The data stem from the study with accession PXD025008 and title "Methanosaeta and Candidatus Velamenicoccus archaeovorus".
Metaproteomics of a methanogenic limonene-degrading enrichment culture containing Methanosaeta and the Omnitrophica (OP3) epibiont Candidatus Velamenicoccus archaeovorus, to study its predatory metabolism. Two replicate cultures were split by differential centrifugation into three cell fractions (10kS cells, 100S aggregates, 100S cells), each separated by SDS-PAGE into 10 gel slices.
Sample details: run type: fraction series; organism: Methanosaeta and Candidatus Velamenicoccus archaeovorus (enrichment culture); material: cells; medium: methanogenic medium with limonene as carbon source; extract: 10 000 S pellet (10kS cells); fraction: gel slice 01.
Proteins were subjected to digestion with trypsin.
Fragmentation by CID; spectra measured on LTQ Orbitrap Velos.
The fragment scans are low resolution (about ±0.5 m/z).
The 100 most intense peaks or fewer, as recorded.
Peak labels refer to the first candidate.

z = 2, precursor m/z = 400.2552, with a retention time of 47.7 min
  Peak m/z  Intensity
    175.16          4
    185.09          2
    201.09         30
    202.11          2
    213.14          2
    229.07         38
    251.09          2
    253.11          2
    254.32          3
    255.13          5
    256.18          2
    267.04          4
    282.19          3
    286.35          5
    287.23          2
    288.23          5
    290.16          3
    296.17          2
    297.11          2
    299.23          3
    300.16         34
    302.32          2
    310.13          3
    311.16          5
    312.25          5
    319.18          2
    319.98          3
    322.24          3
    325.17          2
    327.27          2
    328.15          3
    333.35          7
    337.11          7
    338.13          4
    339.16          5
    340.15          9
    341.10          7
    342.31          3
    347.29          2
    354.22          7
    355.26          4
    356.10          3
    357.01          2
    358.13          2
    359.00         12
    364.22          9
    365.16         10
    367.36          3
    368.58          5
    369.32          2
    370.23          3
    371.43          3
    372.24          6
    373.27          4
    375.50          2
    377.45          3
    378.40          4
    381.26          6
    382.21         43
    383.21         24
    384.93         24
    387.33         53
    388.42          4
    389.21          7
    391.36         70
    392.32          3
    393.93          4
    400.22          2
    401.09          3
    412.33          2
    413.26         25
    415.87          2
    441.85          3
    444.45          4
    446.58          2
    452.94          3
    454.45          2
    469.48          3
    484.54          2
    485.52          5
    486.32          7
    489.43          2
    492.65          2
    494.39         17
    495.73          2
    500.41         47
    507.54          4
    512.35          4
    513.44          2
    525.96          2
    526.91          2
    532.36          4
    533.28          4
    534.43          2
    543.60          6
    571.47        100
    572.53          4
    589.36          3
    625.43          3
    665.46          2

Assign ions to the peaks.
175.16  y1 +R
288.23  y2 +L
387.33  y3 +V
500.41  y4 +I
571.47  y5 +A
229.07  b2 +DL
300.16  b3 +A
413.26  b4 +I
512.35  b5 +V
625.43  b6 +L
282.19  b3-18
494.39  b5-18
201.09  a2
391.36  precursor-18^2
388.42  y3+i
513.44  b5+i
572.53  y5+i

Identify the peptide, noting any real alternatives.
DLAIVLR [confident]

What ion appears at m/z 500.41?
m/z 500.41 = y4; the last 4 residues (IVLR), charge 1+.